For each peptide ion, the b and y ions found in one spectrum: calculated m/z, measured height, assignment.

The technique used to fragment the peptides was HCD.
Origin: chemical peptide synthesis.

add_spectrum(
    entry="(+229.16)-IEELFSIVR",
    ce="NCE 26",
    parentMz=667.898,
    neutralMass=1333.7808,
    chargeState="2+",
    mz=[175.119,274.187,343.254,387.271,472.297,474.303,601.339,621.372,714.424,734.456,861.492,863.499,948.524,992.541,1061.608,1160.676],
    intensity=[100,4,49,5,32,7,32,9,15,27,12,18,19,31,16,31],
    annotation=["y1","y2","b1","y3","b2","y4","b3","y5","b4","y6","b5","y7","b6","y8","b7","b8"]
)

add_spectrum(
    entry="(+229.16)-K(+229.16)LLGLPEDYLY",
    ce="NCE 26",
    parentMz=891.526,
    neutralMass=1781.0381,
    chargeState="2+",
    mz=[295.165,492.355,540.881,587.428,605.402,662.916,700.512,744.447,799.351,800.989,813.596,870.618,912.435,983.702,1209.797,1324.824,1487.887],
    intensity=[4,15,1,4,10,97,3,98,19,100,7,6,1,30,2,4,3],
    annotation=["y2","b5++","b6++","b1","b7++","b8++","b2","b9++","y6","b10++","b3","b4","y7","b5","b7","b8","b9"]
)

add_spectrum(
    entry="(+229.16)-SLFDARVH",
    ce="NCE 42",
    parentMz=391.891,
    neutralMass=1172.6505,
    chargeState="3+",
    mz=[156.077,206.127,241.645,255.145,317.202,411.246,430.286,482.283,577.355,597.310,692.382,744.379,763.419],
    intensity=[58,1,15,11,100,5,34,17,6,11,14,2,2],
    annotation=["y1","y3++","y4++","y2","b1","y3","b2","y4","b3","y5","b4","y6","b5"]
)

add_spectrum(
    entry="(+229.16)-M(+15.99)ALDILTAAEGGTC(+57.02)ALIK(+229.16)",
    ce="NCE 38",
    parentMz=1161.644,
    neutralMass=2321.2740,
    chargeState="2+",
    mz=[376.276,377.206,448.243,489.360,561.327,602.444,673.481,676.354,789.438,833.512,902.522,934.559,991.581,1003.570,1048.602,1074.607,1145.644,1177.645,1248.682,1319.719,1420.767,1533.851,1646.935],
    intensity=[100,12,12,41,7,20,12,34,14,14,11,4,8,6,27,3,4,14,17,15,15,7,5],
    annotation=["y1","b1","b2","y2","b3","y3","y4","b4","b5","y5","b6","y6","y7","b7","y8","b8","b9","y9","y10","y11","y12","y13","y14"]
)

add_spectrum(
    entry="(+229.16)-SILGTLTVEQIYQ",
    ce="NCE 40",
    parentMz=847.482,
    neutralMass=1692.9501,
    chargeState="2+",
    mz=[147.076,310.140,317.202,430.286,543.370,600.392,701.440,814.524,915.571,1143.682],
    intensity=[100,50,33,54,53,46,94,41,38,10],
    annotation=["y1","y2","b1","b2","b3","b4","b5","b6","b7","b9"]
)

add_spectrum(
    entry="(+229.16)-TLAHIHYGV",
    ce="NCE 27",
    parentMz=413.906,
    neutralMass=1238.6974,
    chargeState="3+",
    mz=[118.086,175.108,326.703,331.218,338.171,363.190,383.245,398.709,444.302,451.774,475.230,515.339,533.306,561.817,588.314,652.398,725.373,765.482],
    intensity=[13,19,26,7,9,11,10,2,20,100,6,31,10,27,7,20,3,26],
    annotation=["y1","y2","b4++","b1","y3","y6++","b5++","y7++","b2","b6++","y4","b3","b7++","b8++","y5","b4","y6","b5"]
)

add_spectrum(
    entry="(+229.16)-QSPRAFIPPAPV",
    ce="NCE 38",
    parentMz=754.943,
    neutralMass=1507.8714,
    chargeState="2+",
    mz=[215.139,286.176,358.229,383.229,445.261,458.764,480.282,515.306,563.832,612.359,647.877,696.404,698.415,769.452,916.520,1029.604,1064.625,1151.657,1223.710,1294.747],
    intensity=[100,2,10,6,9,16,49,25,60,25,30,3,2,2,8,22,3,4,1,19],
    annotation=["y2","y3","b1","y4","b2","b6++","y5","b7++","b8++","b9++","b10++","b11++","b4","b5","b6","b7","y10","y11","b9","b10"]
)

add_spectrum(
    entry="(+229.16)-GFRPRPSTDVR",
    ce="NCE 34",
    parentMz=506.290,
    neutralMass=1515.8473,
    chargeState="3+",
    mz=[175.119,274.187,422.261,564.827,622.341,671.875,674.347],
    intensity=[10,100,3,2,44,1,2],
    annotation=["y1","y2","b5++","b8++","b9++","b10++","y6"]
)

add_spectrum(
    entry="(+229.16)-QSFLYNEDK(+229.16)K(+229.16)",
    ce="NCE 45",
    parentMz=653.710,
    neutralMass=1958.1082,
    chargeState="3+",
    mz=[120.081,358.229,367.270,376.276,424.784,445.261,592.329,627.858,684.400,705.413,733.534,801.451,848.561,868.477,977.603,982.520,1091.646,1111.562,1226.589,1254.709,1367.793],
    intensity=[25,95,36,71,7,94,100,6,7,57,28,7,8,18,7,12,11,9,16,12,6],
    annotation=["immonium F","b1","y2++","y1","y3++","b2","b3","y6++","y7++","b4","y2","y9++","y3","b5","y4","b6","y5","b7","b8","y6","y7"]
)

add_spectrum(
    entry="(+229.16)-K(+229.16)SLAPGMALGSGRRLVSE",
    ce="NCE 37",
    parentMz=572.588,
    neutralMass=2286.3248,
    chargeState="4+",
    mz=[148.060,235.092,294.218,337.734,394.276,408.738,429.794,452.254,477.258,478.321,480.765,506.831,537.307,562.336,572.352,587.428,603.346,607.870,614.370,638.346,664.412,666.856,674.460,692.923,715.383,750.901,787.544,807.443,850.959,858.581,960.522],
    intensity=[8,14,9,15,29,1,41,2,4,2,3,61,3,4,100,2,4,54,2,3,3,8,2,2,31,11,3,3,7,4,2],
    annotation=["y1","y2","b1++","b2++","b3++","y7++","b4++","y8++","y14+++","b5++","y9++","b6++","y10++","b13+++","b7++","b1","y5","b8++","b14+++","y12++","b9++","y13++","b2","b10++","y14++","y15++","b3","y16++","y17++","b4","y9"]
)

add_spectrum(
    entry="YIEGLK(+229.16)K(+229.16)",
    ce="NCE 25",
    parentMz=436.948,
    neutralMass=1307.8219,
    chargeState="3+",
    mz=[277.155,367.270,376.276,423.812,452.323,516.845,573.387],
    intensity=[9,6,6,4,27,100,10],
    annotation=["b2","y2++","y1","y3++","y4++","y5++","y6++"]
)

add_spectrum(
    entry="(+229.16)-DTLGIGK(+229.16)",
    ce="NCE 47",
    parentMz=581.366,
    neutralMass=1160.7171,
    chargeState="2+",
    mz=[345.197,376.276,433.297,446.245,546.381,559.329,603.403,616.350,716.487,729.434,786.456,817.534],
    intensity=[100,21,51,58,10,23,23,56,7,7,3,7],
    annotation=["b1","y1","y2","b2","y3","b3","y4","b4","y5","b5","b6","y6"]
)

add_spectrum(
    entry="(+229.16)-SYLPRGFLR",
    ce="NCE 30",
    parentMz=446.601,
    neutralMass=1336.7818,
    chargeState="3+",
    mz=[175.119,288.203,317.202,373.227,423.755,429.769,435.271,452.266,480.266,492.293,511.301,525.800,582.342,593.350,745.447,1050.593],
    intensity=[54,4,12,8,17,4,4,16,100,41,10,40,53,53,2,1],
    annotation=["y1","y2","b1","y6++","b5++","y7++","y3","b6++","b2","y4","y8++","b7++","b8++","b3","y6","b7"]
)

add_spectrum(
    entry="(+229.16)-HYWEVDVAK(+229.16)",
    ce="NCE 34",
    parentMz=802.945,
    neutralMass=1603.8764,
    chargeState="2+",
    mz=[367.229,376.276,447.313,530.292,546.381,661.408,716.372,760.477,845.414,889.519,944.483,1059.510,1075.599,1158.578,1229.615,1238.662],
    intensity=[100,40,39,54,70,36,18,34,31,31,16,41,50,13,9,43],
    annotation=["b1","y1","y2","b2","y3","y4","b3","y5","b4","y6","b5","b6","y7","b7","b8","y8"]
)